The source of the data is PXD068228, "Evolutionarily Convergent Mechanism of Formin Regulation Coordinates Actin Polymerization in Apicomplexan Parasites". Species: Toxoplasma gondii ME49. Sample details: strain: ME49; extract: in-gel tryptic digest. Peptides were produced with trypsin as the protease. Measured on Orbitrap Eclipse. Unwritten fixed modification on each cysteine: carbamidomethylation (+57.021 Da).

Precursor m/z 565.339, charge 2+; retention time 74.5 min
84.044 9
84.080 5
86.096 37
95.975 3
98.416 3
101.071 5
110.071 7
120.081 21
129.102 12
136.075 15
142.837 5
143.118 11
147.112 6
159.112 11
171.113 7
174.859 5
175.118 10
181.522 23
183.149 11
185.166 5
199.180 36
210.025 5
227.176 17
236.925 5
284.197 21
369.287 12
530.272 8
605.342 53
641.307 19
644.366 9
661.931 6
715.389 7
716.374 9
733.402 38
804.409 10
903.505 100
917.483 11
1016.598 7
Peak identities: 84.044 -> imm Q-NH3 | 86.096 -> imm L/I | 101.071 -> imm Q | 136.075 -> imm Y | 143.118 -> internal LG-CO | 171.113 -> internal LG | 175.118 -> y1 | 199.180 -> a2 | 227.176 -> b2 | 284.197 -> b3 | 605.342 -> y5 | 716.374 -> y6-NH3 | 733.402 -> y6 | 903.505 -> y8 | 1016.598 -> y9
Possible identities:
#1 LLGIQPYGLR 99%
Mods: none
Elemental formula: C53H88N14O13
Explained intensity: 64%
Backbone bonds with an ion: 6 of 9
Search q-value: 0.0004
From protein: LETM1 family protein (TGME49_288400, S8EWP8)
Location: 501-510
Taxon: Toxoplasma gondii